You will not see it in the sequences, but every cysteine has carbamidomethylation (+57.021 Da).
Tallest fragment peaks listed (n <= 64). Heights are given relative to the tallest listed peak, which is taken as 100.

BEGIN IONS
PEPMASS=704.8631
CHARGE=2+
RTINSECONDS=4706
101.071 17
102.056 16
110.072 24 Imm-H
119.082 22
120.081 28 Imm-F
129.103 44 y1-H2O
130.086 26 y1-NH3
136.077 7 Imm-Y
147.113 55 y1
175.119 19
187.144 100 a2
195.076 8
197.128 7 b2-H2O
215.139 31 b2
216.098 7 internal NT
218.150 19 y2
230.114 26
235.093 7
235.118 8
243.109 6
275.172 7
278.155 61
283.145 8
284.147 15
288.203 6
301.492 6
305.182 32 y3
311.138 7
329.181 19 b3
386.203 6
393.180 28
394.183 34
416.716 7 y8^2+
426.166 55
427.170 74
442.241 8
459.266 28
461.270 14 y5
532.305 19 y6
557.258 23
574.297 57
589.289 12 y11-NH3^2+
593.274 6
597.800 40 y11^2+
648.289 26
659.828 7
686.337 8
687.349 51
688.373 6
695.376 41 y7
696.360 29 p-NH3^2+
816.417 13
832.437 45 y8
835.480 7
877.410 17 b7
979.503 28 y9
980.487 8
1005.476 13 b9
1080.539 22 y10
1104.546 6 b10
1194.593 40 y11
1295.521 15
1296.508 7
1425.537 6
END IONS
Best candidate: TLNTFHYAGVSAK, near certain
Modified residues: none; Calculated monoisotopic mass: 1407.7147 Da; Precursor error: -2.1 ppm; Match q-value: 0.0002; Precursor neutral mass: 1407.712 Da; Residues the ladder does not order: T1-L2

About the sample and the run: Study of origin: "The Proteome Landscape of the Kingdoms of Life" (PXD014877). Conditions of this sample: organism: Gallus gallus; fraction: high-pH fraction 7. Peptides were produced with trypsin as the protease. The measurements used Q Exactive as the mass spectrometer and HCD for fragmentation.